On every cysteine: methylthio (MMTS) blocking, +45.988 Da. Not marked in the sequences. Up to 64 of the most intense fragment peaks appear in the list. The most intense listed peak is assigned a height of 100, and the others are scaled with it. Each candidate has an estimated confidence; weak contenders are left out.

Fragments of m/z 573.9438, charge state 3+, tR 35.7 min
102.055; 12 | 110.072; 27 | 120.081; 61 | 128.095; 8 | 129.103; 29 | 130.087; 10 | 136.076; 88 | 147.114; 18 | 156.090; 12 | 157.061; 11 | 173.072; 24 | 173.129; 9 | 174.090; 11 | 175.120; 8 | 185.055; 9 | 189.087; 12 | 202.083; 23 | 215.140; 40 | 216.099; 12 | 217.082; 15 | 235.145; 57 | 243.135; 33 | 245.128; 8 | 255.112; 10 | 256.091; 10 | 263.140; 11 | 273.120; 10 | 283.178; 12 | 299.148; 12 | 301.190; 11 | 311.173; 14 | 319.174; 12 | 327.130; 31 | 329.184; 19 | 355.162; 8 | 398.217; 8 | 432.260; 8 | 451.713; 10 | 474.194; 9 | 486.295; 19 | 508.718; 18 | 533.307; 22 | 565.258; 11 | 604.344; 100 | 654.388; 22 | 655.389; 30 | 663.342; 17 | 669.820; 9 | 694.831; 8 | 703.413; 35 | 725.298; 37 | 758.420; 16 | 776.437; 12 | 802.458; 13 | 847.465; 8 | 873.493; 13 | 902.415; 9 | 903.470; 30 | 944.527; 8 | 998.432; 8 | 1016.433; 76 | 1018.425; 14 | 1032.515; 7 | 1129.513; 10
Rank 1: VYGGTILPGHPTCGSSK 85%
Modifications: only the fixed ones
Formula: C74H118N20O23S2
Backbone bonds with an ion: 5 of 16
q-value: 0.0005
Source protein: Dihydroxy-acid dehydratase, mitochondrial (ILV3, P39522)
Precursor neutral mass: 1718.810 Da
Specificity: one end was not made by the enzyme
Order not fixed by the main ion series: V1-Y2, G3-I6, P8-H10, P11-S16
Interpreted peaks:
110.072,H immonium
129.103,y1-H2O
130.087,y1-NH3
136.076,Y immonium
147.114,y1
216.099,internal GGT
235.145,a2
245.128,b2-H2O
263.140,b2
329.184,internal GGTI
508.718,y10++
565.258,y11++
725.298,y7
998.432,y10-H2O
1016.433,y10
1129.513,y11

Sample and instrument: Species of origin: Saccharomyces cerevisiae. Sample details: material: mitochondria; method: Orbitrap Exploris 480, DDA positive mode. The proteins were cleaved with trypsin.